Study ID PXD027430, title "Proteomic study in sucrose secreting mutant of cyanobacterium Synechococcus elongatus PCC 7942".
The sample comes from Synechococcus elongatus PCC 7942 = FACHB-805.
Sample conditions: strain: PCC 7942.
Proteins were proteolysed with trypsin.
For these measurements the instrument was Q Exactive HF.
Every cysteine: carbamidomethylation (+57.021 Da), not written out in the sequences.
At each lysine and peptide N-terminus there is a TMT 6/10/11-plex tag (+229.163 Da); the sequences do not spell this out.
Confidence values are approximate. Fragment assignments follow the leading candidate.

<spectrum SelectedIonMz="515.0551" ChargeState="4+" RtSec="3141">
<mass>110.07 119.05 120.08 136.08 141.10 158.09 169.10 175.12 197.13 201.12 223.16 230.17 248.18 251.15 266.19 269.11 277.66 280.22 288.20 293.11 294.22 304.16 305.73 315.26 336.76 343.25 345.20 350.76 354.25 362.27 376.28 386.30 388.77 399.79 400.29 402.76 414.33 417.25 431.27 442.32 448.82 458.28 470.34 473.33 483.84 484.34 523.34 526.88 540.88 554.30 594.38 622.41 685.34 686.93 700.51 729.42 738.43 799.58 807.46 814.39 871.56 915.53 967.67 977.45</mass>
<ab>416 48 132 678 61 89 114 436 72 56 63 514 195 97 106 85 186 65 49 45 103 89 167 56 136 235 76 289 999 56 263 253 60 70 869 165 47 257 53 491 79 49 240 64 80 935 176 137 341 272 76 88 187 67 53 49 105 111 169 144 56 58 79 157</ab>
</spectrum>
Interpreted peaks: 110.07 imm H, 136.08 imm Y, 141.10 internal PA-CO, 158.09 y1-NH3, 169.10 internal PA, 175.12 y1, 197.13 internal VP, 223.16 internal HL-CO, 230.17 whole tag, 251.15 internal HL, 269.11 internal MH, 277.66 y4²⁺, 293.11 internal YE, 294.22 b1²⁺, 304.16 y2, 350.76 b2²⁺, 400.29 b3²⁺, 417.25 y3, 448.82 b4²⁺, 484.34 b5²⁺, 540.88 b6²⁺, 554.30 y4, 622.41 b7²⁺, 685.34 y5, 686.93 b8²⁺, 700.51 b2, 799.58 b3, 814.39 y6, 967.67 b5, 977.45 y7
Peptide: KLVPAIYEMHLER 0.99
Modifications: only the fixed ones; Explained intensity: 58%; Bonds covered: 12 of 12; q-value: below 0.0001; Protein: Glucose-6-phosphate 1-dehydrogenase (zwf, P29686); Protein positions: 38-50; Taxon: Synechococcus elongatus; Precursor neutral mass: 2056.191 Da; Residues the ladder does not order: none